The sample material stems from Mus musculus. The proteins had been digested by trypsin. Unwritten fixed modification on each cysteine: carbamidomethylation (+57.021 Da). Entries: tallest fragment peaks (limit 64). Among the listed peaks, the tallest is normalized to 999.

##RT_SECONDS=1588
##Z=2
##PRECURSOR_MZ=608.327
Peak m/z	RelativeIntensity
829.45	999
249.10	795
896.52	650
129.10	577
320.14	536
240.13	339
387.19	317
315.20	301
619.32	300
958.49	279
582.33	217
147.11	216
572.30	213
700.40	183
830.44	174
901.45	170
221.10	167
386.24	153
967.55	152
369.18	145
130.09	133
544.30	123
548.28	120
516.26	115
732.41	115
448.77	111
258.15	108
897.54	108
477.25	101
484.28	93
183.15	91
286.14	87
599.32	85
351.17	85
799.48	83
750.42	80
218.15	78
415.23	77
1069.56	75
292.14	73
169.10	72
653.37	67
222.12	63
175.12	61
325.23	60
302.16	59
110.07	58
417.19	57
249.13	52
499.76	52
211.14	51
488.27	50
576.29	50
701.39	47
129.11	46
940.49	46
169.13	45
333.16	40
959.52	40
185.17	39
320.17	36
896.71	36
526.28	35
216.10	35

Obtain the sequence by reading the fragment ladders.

Precursor neutral mass is 1214.639 Da (m/z 608.327, charge state 2+).

The y ions, taken from the C-terminus, build up from water plus a proton (19.018):
y1 147.11: +128.09 = K
y2 218.15: +71.04 = A
y3 315.20: +97.05 = P
y4 386.24: +71.04 = A
y 572.30: +186.06 = perhaps W, or A + D, or E + G (order unknown)
y 700.40: +128.10 = K
y 799.48: +99.08 = V
y 896.52: +97.04 = P
y 967.55: +71.03 = A
MH+ minus the last y ion: 248.10 = perhaps F + T, or M(+15.99) + T (order unknown)

Stepping through the b ions from the N-terminus, beginning from a proton (1.007):
b2 249.10: +248.09 = perhaps M(+15.99) + T (order unknown)
b3 320.14: +71.04 = A
b4 417.19: +97.05 = P
b5 516.26: +99.07 = V
b 901.45: +385.19 = a gap (residues unknown)
b 1069.56: +168.11 = a gap (residues unknown)
Gap from the last b ion to MH+ - H2O: 128.08 = K

What the steps support is {248.09}APVK{186.06}APAK; they leave the rest open.

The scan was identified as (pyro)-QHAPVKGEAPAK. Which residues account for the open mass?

- (pyro)-QH: calculated 248.091, observed 248.09
- GE: calculated 186.064, observed 186.06
The peptide's calculated mass is 1214.641 Da.

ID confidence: 99%
Identified fragments: 110.07 H immonium, 129.10 y1-H2O, 130.09 y1-NH3, 147.11 y1, 169.10 int AP, 218.15 y2, 221.10 a2, 240.13 int APA, 249.10 b2, 292.14 a3, 315.20 y3, 320.14 b3, 325.23 int PVK, 369.18 int EAPA, 386.24 y4, 417.19 b4, 448.77 y9++, 484.28 y10++, 488.27 a5, 499.76 b10++, 516.26 b5, 526.28 b11-H2O++, 544.30 y11-NH3++, 572.30 y6, 582.33 int PVKGEA, 599.32 p-H2O++, 700.40 y7, 799.48 y8, 896.52 y9, 901.45 b9, 967.55 y10, 1069.56 b11